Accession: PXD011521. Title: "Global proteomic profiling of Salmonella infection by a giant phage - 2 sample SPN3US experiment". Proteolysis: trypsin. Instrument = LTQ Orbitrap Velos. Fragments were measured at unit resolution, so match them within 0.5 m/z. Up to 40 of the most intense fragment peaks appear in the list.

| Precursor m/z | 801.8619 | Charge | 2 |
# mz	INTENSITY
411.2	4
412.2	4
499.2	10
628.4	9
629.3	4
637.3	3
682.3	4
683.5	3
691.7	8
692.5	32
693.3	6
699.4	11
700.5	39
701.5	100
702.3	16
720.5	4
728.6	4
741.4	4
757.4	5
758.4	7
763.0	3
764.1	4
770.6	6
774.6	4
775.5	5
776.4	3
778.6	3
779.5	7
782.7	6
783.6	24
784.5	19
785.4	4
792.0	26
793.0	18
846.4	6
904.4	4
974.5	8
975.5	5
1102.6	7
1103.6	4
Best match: SNPW[+15.9949]QQFAETHNK
Probability correct: 45%
Could also be: SNP[+15.9949]WQQFAETHNK [30%]; none of these [25%]
Measured neutral mass: 1601.709 Da
Peak labels, assuming the first:
499.2 y4
628.4 y5
699.4 y6
846.4 y7
974.5 y8
1102.6 y9
701.5 y11^2
758.4 y12^2
629.3 b5
757.4 b6
904.4 b7
975.5 b8
682.3 y6-NH3
692.5 y11-H2O^2
1103.6 y9+i